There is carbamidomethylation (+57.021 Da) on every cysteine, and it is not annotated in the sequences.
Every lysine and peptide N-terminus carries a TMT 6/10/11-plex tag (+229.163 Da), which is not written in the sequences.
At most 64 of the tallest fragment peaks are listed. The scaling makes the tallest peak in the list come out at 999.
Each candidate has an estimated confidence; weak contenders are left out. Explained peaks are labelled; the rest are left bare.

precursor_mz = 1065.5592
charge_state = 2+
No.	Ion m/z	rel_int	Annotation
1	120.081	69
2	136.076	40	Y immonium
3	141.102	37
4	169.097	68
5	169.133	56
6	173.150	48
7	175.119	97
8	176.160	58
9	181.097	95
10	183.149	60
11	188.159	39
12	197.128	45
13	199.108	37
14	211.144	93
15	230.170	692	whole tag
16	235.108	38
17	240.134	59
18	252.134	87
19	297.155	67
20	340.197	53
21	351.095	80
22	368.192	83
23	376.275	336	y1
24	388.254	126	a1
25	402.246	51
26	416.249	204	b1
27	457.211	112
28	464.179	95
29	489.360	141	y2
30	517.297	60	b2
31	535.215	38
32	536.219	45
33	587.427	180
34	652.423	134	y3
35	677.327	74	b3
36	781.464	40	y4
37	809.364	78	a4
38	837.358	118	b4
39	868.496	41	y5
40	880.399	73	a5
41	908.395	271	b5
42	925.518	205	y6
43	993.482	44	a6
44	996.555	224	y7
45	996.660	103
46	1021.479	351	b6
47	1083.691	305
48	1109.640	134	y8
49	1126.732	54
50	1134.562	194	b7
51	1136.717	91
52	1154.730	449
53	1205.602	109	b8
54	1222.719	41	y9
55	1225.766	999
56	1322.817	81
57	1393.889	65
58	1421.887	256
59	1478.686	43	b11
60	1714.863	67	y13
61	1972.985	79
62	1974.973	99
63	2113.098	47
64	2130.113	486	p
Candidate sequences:
* WTCCALLAGSEYLK - 0.99
Modifications: only the fixed ones
Elemental formula: C90[13C]8H154N20[15N]2O26S2
Calculated mass: 2129.1055 Da
Explained intensity: 49%
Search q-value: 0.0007
Protein match: Eukaryotic translation initiation factor 3 subunit D (EIF3D, O15371)
Order taken from the database: none

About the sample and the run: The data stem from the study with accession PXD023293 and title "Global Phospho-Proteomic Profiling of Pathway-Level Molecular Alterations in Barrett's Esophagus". The sample was taken from Homo sapiens. Sample conditions: material: esophageal biopsy; multiplexed: Barrett's esophagus, paired adjacent normal and non-Barrett's control biopsies. For digestion, trypsin was used. Acquired on Q Exactive HF-X. Fragments with a clear isotope pattern were recalculated as singly charged ions.